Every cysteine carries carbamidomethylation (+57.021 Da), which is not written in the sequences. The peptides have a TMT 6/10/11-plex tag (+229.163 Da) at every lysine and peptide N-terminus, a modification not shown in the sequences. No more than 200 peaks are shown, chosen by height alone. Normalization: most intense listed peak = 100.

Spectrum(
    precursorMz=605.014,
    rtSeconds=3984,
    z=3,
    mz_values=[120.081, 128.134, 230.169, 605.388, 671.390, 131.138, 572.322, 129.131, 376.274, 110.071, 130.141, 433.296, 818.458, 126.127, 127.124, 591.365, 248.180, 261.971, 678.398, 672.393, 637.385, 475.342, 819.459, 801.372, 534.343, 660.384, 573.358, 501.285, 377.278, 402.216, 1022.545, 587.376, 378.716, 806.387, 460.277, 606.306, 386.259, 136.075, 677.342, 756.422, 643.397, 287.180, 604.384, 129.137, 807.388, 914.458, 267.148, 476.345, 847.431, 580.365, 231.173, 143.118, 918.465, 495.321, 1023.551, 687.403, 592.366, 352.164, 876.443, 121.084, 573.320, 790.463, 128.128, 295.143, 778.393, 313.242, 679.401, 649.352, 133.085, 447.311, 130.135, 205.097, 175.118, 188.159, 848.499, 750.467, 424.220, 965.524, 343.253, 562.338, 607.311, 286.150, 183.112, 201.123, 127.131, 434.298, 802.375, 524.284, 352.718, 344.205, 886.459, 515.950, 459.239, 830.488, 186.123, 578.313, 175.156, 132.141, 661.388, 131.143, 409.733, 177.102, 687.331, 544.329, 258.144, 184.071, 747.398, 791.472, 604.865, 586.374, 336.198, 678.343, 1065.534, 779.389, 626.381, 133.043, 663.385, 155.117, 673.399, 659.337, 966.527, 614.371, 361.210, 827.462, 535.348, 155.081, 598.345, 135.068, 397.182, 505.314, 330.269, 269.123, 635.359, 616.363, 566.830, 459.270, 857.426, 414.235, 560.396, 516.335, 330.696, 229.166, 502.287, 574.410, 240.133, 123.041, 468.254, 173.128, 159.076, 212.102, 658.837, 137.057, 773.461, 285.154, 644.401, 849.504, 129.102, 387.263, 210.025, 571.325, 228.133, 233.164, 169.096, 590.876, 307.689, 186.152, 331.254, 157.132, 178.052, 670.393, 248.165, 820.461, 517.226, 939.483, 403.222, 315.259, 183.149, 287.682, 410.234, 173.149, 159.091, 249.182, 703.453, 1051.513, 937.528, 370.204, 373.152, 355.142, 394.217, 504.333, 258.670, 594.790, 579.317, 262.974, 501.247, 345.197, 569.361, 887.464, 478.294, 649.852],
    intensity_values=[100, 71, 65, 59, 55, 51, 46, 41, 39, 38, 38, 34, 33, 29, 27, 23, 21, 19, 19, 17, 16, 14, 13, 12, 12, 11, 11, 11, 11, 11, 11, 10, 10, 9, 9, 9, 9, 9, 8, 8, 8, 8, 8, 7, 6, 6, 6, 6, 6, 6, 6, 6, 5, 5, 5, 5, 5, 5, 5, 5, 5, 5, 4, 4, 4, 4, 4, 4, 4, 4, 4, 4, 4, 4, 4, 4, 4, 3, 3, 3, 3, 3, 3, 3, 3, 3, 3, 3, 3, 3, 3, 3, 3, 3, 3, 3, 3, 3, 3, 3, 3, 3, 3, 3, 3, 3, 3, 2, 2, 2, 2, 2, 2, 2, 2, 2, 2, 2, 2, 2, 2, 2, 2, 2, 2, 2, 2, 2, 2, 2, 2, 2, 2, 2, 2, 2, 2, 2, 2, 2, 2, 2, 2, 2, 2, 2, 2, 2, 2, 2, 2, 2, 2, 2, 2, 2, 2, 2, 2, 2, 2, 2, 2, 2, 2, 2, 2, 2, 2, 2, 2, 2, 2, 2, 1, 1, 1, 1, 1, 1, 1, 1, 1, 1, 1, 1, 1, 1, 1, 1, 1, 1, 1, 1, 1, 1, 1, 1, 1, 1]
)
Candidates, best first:
  GDVAVFFGLSGTGK (99%)
Elemental formula: C78[13C]8H135N17[15N]2O23; Cleavages seen: 12 of 13; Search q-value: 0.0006
Ions assigned: 376.274: y1, 433.296: y2, 534.343: y3, 591.365: y4, 678.398: y5, 848.499: y7, 402.216: b2, 501.285: b3, 572.322: b4, 671.390: b5, 818.458: b6, 965.524: b7, 1022.545: b8, 516.335: y3-H2O, 258.670: y3-H2O^2, 573.358: y4-H2O, 287.180: y4-H2O^2, 660.384: y5-H2O, 330.696: y5-H2O^2, 830.488: y7-H2O, 544.329: a4, 643.397: a5, 790.463: a6, 937.528: a7, 159.076: int(GT), 173.128: int(LS-CO), 177.102: int(FG-CO), 183.112: int(LS-H2O), 201.123: int(LS), 205.097: int(FG), 240.133: int(GLS-H2O), 258.144: int(GLS), 267.148: int(FF-CO), 295.143: int(FF), 352.164: int(FFG), 120.081: F immonium, 230.169: whole tag, 126.127: reporter, 127.124: reporter, 127.131: reporter, 128.128: reporter, 128.134: reporter, 129.131: reporter, 129.137: reporter, 130.135: reporter, 130.141: reporter, 131.138: reporter, 131.143: reporter, 121.084: F immonium isotope, 132.141: reporter isotope, 231.173: whole tag isotope, 287.682: y4-H2O^2 isotope, 377.278: y1 isotope, 403.222: b2 isotope, 434.298: y2 isotope, 502.287: b3 isotope, 535.348: y3 isotope, 573.320: b4 isotope, 592.366: y4 isotope, 644.401: a5 isotope, 661.388: y5-H2O isotope, 672.393: b5 isotope, 673.399: b5 2nd isotope, 679.401: y5 isotope, 791.472: a6 isotope, 819.459: b6 isotope, 820.461: b6 2nd isotope, 849.504: y7 isotope, 966.527: b7 isotope, 1023.551: b8 isotope

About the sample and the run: The protease used was trypsin.